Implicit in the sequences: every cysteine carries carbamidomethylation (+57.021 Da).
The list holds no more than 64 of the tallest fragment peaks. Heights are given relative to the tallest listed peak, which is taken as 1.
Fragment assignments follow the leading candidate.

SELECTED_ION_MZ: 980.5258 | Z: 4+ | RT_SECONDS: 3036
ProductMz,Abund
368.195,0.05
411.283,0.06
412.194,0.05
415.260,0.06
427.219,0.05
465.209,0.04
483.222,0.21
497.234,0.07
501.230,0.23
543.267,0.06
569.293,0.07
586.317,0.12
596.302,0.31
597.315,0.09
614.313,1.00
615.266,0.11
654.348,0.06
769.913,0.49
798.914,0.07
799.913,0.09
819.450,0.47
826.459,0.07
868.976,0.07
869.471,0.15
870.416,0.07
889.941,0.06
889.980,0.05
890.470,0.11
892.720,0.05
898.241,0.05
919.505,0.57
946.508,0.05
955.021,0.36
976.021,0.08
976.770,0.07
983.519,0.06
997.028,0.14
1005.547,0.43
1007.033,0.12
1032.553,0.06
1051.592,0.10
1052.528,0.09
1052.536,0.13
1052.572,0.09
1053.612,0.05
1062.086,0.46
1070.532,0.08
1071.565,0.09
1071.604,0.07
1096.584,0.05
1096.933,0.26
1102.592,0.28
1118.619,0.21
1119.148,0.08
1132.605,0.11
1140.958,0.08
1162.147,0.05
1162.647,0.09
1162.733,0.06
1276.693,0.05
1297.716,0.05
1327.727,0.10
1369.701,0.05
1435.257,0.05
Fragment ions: 769.91 -> y13^2, 819.45 -> y14^2 +V, 868.98 -> y15^2 +V, 919.51 -> y16^2 +T, 955.02 -> y17^2 +A, 1005.55 -> y18^2 +T, 1062.09 -> y19^2 +L, 1118.62 -> y20^2 +L, 1162.15 -> y21^2 +S, 1032.55 -> y28^3, 1102.59 -> y30^3 +PI, 501.23 -> b6, 614.31 -> b7 +I, 1051.59 -> b11, 946.51 -> y17-NH3^2, 997.03 -> y18-NH3^2, 368.20 -> b5-H2O, 483.22 -> b6-H2O, 596.30 -> b7-H2O, 586.32 -> a7, 976.02 -> parent-H2O^4, 654.35 -> int. PINISE, 1162.65 -> y21^2+i
Peptide: VGSAADIPINISETDLSLLTATVVPPSGREEPCLLKR
Confidence: fairly confident
Modifications: only the fixed ones
Formula: C170H288N46O57S
Calculated monoisotopic mass: 3918.0772 Da
Share of listed intensity explained: 65%
Backbone bonds with an ion: 13 of 36
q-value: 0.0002

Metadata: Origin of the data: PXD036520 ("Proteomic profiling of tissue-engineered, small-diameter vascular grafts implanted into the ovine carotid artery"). Species sampled: Ovis aries. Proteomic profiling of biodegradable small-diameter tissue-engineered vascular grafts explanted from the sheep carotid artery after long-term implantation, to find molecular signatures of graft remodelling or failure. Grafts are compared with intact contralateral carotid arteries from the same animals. The digesting enzyme was trypsin. The mass spectrometer was timsTOF Pro.